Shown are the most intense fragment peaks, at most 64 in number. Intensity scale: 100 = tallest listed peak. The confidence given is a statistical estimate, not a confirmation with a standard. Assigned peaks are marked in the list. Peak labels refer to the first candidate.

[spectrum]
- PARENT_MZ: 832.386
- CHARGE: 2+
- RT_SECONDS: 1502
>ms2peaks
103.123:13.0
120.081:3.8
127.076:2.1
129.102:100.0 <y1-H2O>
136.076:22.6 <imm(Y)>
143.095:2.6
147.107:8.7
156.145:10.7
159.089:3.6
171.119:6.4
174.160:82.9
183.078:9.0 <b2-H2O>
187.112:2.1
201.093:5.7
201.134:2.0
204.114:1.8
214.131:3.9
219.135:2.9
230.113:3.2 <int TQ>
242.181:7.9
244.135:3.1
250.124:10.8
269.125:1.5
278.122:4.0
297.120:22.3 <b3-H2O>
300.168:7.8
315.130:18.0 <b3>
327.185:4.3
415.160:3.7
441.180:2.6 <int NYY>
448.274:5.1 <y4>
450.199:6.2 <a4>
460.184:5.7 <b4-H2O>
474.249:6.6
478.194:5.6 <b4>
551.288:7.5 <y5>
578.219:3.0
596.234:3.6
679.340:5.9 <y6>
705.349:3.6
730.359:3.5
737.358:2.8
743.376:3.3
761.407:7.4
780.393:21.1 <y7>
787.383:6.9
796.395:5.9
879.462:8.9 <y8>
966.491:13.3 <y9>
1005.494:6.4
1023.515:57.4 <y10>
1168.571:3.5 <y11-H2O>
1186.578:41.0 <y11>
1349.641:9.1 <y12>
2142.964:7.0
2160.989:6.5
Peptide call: EANYYGSVTQCSTLK
Estimated confidence: near certain
Chemical formula: C71H110N18O26S; Matched intensity: 58%; Bonds covered: 9 of 14; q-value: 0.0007; Precursor neutral mass: 1662.757 Da; Residues the ladder does not order: E1-N3, S12-K15

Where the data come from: enzyme=trypsin.